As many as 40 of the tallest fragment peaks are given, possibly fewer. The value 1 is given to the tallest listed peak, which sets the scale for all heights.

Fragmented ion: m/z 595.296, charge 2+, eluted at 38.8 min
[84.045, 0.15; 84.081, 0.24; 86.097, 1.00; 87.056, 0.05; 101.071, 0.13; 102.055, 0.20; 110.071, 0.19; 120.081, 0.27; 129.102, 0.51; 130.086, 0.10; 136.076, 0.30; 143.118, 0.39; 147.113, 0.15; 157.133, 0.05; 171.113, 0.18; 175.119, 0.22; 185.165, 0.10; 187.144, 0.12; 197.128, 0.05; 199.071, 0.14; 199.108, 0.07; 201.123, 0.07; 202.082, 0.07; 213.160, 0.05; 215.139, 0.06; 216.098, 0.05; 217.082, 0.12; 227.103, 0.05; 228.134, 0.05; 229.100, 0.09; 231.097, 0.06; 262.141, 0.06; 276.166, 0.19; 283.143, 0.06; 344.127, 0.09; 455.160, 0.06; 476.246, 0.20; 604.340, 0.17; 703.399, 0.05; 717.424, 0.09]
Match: C[Pyro-carbamidomethyl]ISELKAETR - likely
Observed mass: 1188.577 Da
Peak identities: 84.045 -> immonium E-H2O, 84.081 -> immonium K-NH3, 86.097 -> immonium L/I, 102.055 -> immonium E, 175.119 -> y1, 229.100 -> a2, 276.166 -> y2, 344.127 -> b3, 455.160 -> b4-H2O, 476.246 -> y4, 604.340 -> y5, 717.424 -> y6

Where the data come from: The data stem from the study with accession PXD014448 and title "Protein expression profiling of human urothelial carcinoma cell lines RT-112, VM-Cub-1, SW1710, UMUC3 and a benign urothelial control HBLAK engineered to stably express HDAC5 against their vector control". The sample originates from Homo sapiens. The sample: strain: SW1710; material: cultured cells; genotype: HDAC5 overexpression (lentiviral); health: urothelial carcinoma; medium: DMEM GlutaMAX with 10% fetal calf serum. Proteins were digested with trypsin. Fragment spectra were generated by HCD and measured on Q Exactive.